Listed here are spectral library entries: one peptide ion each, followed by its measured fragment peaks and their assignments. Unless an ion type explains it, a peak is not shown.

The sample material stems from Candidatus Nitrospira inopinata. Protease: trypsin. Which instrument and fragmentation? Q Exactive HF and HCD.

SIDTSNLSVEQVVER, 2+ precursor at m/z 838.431
173.129 = 57 [a2+], 175.119 = 31 [y1+], 189.087 = 6 [internal TS], 201.124 = 20 [b2+], 202.082 = 4 [internal SN], 217.082 = 18 [internal DT], 228.135 = 4 [internal NL], 304.162 = 12 [y2+],
316.151 = 12 [b3+], 403.231 = 13 [y3+], 417.198 = 6 [b4+], 486.220 = 7 [b5-H2O+], 502.300 = 9 [y4+], 600.264 = 5 [b6-H2O+], 601.246 = 5 [b6-NH3+], 630.359 = 18 [y5+],
713.349 = 5 [b7-H2O+], 731.358 = 6 [b7+], 741.393 = 5 [y6-H2O+], 759.401 = 32 [y6+], 858.470 = 27 [y7+], 945.501 = 100 [y8+], 1058.586 = 30 [y9+], 1172.630 = 30 [y10+],
1242.637 = 4 [y11-NH3+], 1259.662 = 26 [y11+], 1360.711 = 11 [y12+], 1458.718 = 5 [y13-NH3+], 1475.738 = 21 [y13+]
Estimated confidence: very high

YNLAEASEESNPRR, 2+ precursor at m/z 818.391
136.076 = 42 [Imm-Y], 175.119 = 79 [y1+], 278.114 = 100 [b2+], 391.198 = 39 [b3+], 428.275 = 17 [y3+], 445.210 = 13 [b4-NH3+], 462.236 = 17 [b4+], 523.256 = 43 [y9++],
612.318 = 16 [y5-NH3+], 623.295 = 16 [y11++], 629.348 = 29 [y5+], 679.838 = 26 [y12++], 736.860 = 21 [y13++], 758.388 = 33 [y6+], 809.384 = 53 [precursor-H2O++], 957.441 = 23 [y8-NH3+],
974.466 = 13 [y8+], 1028.479 = 28 [y9-NH3+], 1045.500 = 17 [y9+], 1157.518 = 28 [y10-NH3+], 1174.545 = 14 [y10+], 1228.562 = 27 [y11-NH3+], 1245.585 = 16 [y11+], 1461.663 = 20 [b13+]
Estimated confidence: very high

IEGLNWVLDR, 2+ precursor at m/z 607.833
84.045 = 3 [Imm-E-H2O], 86.097 = 100 [Imm-L/I], 87.056 = 3 [Imm-N], 102.056 = 7 [Imm-E], 112.088 = 2 [Imm-R-NH3], 143.118 = 23 [internal GL-CO], 158.093 = 3 [y1-NH3+], 159.092 = 7 [Imm-W],
169.061 = 2 [internal EG-H2O], 171.113 = 9 [internal GL], 175.119 = 39 [y1+], 187.072 = 7 [internal EG], 215.140 = 48 [a2+], 228.135 = 2 [internal LN], 243.135 = 30 [b2+], 273.120 = 2 [y2-NH3+],
273.136 = 2 [internal NW-CO], 282.145 = 3 [b3-H2O+], 285.156 = 3 [internal GLN], 290.147 = 7 [y2+], 300.156 = 30 [b3+], 301.131 = 4 [internal NW], 386.204 = 3 [y3-NH3+], 400.198 = 3 [internal NWV],
403.231 = 18 [y3+], 478.255 = 2 [y8-NH3++], 502.300 = 21 [y4+], 510.257 = 2 [b5-NH3+], 599.324 = 8 [precursor-NH3++], 688.379 = 21 [y5+], 802.422 = 35 [y6+], 915.507 = 6 [y7+],
955.506 = 3 [y8-NH3+], 972.528 = 62 [y8+], 1083.560 = 4 [y9-H2O+], 1101.572 = 23 [y9+]
Estimated confidence: very high